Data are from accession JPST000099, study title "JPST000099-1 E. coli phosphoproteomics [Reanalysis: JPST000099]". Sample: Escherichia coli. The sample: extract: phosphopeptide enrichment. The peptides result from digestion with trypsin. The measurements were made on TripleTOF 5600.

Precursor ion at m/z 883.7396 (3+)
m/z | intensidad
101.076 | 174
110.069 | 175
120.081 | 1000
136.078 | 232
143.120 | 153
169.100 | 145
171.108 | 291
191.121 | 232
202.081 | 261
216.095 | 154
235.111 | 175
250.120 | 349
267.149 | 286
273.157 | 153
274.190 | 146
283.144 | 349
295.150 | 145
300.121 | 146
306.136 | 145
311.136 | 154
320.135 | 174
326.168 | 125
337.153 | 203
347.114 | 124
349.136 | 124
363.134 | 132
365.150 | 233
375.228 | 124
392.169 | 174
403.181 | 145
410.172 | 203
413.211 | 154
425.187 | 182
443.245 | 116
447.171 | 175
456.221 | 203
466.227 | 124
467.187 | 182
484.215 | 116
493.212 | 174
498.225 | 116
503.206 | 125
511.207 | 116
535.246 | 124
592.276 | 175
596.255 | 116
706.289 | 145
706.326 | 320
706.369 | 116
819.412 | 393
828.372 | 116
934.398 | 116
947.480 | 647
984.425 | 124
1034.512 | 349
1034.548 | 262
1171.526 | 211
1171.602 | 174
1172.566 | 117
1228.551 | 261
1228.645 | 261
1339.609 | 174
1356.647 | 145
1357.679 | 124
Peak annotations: 110.069 Imm-H, 120.081 Imm-F, 136.078 Imm-Y, 143.120 a2, 274.190 y2, 375.228 y3, 410.172 internal FFD, 592.276 y5, 706.326 y6, 819.412 y7, 828.372 y15-H2O++, 947.480 y8, 1034.512 y9, 1339.609 y12-NH3, 1356.647 y12
Leading candidate: VAFSNYFFDTTQGHSQINGC(+57.02)TVR
Estimated probability: 90%
Formula: C116H169N33O37S
Bond coverage: 8 of 22
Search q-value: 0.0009
Source protein: Tryptophanase (tnaA, Q8XB34)
Protein positions: 129-151
Measured neutral mass: 2648.197 Da
Termini: one end was not made by the enzyme
Residues the ladder does not order: V1-T11, Q12-H14, G19-C20, V22-R23